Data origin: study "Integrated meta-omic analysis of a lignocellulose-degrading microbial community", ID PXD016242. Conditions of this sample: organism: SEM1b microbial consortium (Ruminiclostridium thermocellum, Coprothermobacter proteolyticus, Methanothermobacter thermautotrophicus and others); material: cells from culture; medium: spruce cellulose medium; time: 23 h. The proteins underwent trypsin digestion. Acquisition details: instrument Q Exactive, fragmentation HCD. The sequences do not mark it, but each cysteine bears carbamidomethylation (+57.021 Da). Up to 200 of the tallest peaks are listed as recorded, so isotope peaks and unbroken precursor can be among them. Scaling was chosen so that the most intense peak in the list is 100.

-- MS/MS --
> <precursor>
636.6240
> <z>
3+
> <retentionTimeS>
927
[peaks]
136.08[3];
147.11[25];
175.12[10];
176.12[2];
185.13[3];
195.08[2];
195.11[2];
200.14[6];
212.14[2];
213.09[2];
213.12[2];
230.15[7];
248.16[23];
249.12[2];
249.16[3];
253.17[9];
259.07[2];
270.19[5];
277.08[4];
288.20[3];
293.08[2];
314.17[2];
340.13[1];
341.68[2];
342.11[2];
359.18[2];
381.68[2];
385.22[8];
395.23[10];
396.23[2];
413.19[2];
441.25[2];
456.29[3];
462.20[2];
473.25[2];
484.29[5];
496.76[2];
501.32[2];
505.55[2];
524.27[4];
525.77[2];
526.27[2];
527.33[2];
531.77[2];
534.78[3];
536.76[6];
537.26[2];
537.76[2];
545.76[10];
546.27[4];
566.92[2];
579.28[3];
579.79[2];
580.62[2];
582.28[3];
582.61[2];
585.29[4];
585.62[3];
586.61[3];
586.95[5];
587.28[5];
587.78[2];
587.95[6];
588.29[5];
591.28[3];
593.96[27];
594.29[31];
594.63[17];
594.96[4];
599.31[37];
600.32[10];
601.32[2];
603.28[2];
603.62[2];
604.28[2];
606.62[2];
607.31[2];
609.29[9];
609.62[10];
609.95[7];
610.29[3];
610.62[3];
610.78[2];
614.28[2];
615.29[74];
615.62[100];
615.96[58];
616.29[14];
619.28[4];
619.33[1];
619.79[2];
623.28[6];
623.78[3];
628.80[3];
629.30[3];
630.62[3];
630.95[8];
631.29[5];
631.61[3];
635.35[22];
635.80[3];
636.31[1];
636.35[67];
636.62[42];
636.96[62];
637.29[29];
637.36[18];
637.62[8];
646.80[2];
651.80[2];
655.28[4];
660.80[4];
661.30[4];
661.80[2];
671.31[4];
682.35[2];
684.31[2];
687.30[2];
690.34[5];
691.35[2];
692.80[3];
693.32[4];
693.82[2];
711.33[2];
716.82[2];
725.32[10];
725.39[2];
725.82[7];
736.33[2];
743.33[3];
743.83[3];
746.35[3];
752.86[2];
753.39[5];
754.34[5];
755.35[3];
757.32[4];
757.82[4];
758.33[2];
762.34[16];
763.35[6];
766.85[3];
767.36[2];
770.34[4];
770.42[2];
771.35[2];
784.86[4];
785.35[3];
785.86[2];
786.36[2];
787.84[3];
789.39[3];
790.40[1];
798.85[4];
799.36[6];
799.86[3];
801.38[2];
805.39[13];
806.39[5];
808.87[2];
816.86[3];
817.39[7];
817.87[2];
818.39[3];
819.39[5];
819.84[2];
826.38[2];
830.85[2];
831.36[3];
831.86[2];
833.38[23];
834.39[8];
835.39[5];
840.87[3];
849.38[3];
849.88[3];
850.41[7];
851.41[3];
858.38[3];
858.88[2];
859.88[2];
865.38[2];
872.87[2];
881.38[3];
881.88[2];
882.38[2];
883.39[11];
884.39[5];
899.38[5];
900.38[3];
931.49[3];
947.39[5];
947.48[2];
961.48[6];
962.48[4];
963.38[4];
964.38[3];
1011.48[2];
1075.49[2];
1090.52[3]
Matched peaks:
m/z 147.11: y1 +K
m/z 248.16: y2 +T
m/z 671.31: y5 +MEY
m/z 947.39: y7 +EM[Oxidation]
m/z 655.28: y10(2+) +M[Dioxidation]AK
m/z 819.84: y13(2+) +DVD
m/z 270.19: b2 +IR
m/z 385.22: b3 +D
m/z 484.29: b4 +V
m/z 599.31: b5 +D
m/z 762.34: b6 +M[Dioxidation]
m/z 381.68: b6(2+)
m/z 833.38: b7 +A
m/z 961.48: b8 +K
m/z 1090.52: b9 +E
m/z 545.76: b9(2+)
m/z 619.28: b10(2+) +M[Oxidation]
m/z 830.85: b13(2+) +MEY
m/z 881.38: b14(2+) +T
m/z 230.15: y2-H2O
m/z 883.39: y7-CH4SO
m/z 1011.48: y8-CH4SO
m/z 623.28: y10-CH4SO(2+)
m/z 787.84: y13-CH4SO(2+)
m/z 253.17: b2-NH3
m/z 536.76: b9-H2O(2+)
m/z 872.87: b14-NH3(2+)
m/z 456.29: a4
m/z 805.39: a7
m/z 615.29: prec-CH4SO(3+)
m/z 630.62: prec-H2O(3+)
m/z 630.95: prec-NH3(3+)
m/z 636.62: prec(3+)
m/z 136.08: immonium Y
m/z 249.16: y2 13C
m/z 537.26: b9-H2O(2+) 13C
m/z 537.76: b9-H2O(2+) 13C2
m/z 546.27: b9(2+) 13C
m/z 600.32: b5 13C
m/z 601.32: b5 13C2
m/z 615.62: prec-CH4SO(3+) 13C
m/z 615.96: prec-CH4SO(3+) 13C2
m/z 616.29: prec-CH4SO(3+) 13C3
m/z 623.78: y10-CH4SO(2+) 13C
m/z 631.29: prec-NH3(3+) 13C
m/z 631.61: prec-NH3(3+) 13C2
m/z 636.96: prec(3+) 13C
m/z 637.29: prec(3+) 13C2
m/z 637.62: prec(3+) 13C3
m/z 763.35: b6 13C
m/z 806.39: a7 13C
m/z 831.36: b13(2+) 13C
m/z 831.86: b13(2+) 13C2
m/z 834.39: b7 13C
m/z 881.88: b14(2+) 13C
m/z 882.38: b14(2+) 13C2
m/z 884.39: y7-CH4SO 13C
m/z 962.48: b8 13C
Candidates:
- IRDVDM[Dioxidation]AKEM[Oxidation]MEYTK: 90%
Modifications: dioxidation on M6 and oxidation on M10
Theoretical neutral mass: 1906.8475 Da
Error: +1.4 ppm
Cleavages seen: 11 of 14
Protein: Flagellin (fla, L7VMT1)
Species: Thermoclostridium stercorarium
Precursor neutral mass: 1906.850 Da
Residues whose order the peaks leave open: I1-R2, M11-Y13